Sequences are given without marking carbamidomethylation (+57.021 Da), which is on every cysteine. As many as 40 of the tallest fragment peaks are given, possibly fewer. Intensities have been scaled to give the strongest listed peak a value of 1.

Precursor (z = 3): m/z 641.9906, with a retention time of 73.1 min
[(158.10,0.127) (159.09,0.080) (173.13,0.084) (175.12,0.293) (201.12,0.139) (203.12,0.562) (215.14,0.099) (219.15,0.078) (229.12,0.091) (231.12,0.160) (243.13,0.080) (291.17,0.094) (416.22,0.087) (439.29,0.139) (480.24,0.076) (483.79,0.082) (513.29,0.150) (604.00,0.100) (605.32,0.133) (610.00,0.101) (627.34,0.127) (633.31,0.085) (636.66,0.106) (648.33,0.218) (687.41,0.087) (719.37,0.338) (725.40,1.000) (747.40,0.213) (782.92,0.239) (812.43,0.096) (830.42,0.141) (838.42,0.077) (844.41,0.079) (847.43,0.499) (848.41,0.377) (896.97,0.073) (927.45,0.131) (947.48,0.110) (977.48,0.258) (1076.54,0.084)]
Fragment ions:
ion	m/z
y1 +R	175.12
y10++	513.29
y12++ +VE	627.34
y14++ +PV	725.40
y15++ +D	782.92
y16++ +E	847.43
y17++ +V	896.97
b2 +MV	231.12
b16-NH3++	838.42
a2	203.12
int(VE-CO)	201.12
int(VE)	229.12
Best hit: MVEDPVVEAPRPFPAGGR
ID confidence: probable
Competing matches: none close
Modifications: none
Elemental formula: C85H134N24O25S
Monoisotopic mass: 1922.9673 Da
Mass error: -9.0 ppm
Backbone bonds with an ion: 7 of 17
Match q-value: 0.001
Protein: Alpha-L-iduronidase isoform X2 (Idua, A0A9J7JY68)
Residues the ladder does not order: P5-V6, V7-E8, A9-G17

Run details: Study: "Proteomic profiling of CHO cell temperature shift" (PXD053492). The sample was taken from Cricetulus griseus. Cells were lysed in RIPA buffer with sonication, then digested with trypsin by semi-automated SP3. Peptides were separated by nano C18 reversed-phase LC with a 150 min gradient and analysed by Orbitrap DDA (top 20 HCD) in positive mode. The sample: strain: CHO-K1 (monoclonal antibody producing); material: cells; medium: SFM-II; treatment: temperature shift to 31 °C. The proteins had been digested by trypsin. How were the spectra acquired? On Orbitrap Eclipse, using HCD.